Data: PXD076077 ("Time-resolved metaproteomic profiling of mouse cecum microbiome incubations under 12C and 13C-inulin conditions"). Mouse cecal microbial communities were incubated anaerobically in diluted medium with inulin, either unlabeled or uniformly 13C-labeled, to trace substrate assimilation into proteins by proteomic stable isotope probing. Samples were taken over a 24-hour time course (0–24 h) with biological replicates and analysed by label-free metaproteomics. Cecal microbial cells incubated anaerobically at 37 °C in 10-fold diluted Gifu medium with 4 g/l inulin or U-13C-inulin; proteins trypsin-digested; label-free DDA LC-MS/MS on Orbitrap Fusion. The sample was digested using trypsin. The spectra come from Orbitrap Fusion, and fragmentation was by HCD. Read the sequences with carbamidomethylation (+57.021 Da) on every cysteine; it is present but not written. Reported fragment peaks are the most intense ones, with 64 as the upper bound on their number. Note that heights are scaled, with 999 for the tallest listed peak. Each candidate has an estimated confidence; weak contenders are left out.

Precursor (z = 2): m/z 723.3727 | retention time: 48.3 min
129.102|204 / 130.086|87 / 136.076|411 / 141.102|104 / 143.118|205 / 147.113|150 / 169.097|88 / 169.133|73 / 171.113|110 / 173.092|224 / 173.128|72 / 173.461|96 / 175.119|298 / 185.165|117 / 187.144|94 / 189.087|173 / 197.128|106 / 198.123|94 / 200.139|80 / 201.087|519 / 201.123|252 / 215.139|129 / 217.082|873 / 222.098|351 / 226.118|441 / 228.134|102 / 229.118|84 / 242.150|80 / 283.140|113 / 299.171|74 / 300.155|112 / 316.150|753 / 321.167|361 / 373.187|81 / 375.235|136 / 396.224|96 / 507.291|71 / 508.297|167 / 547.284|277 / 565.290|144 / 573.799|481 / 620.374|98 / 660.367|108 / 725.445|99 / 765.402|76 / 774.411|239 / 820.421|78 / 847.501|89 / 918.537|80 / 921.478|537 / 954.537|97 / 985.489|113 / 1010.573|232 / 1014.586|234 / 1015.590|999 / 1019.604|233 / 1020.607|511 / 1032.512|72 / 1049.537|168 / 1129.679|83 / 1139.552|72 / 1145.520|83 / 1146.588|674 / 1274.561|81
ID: AEVPQFNIGDTVR
Confidence: very high
PTMs: none; Monoisotopic mass: 1444.7310 Da; Precursor mass error: -0.1 ppm; Share of listed intensity explained: 36%; Neutral mass: 1444.731 Da; Residues the ladder does not order: A1-E2, G9-D10, T11-V12
Explained peaks:
173.092: a(2)
175.119: y(1)
201.087: b(2)
300.155: b(3)
316.150: int DTV
373.187: int PQF
375.235: y(3)
547.284: y(5)
565.290: y(10)-NH3²⁺
573.799: y(10)²⁺
660.367: y(6)
774.411: y(7)
921.478: y(8)
1032.512: y(9)-NH3
1049.537: y(9)
1146.588: y(10)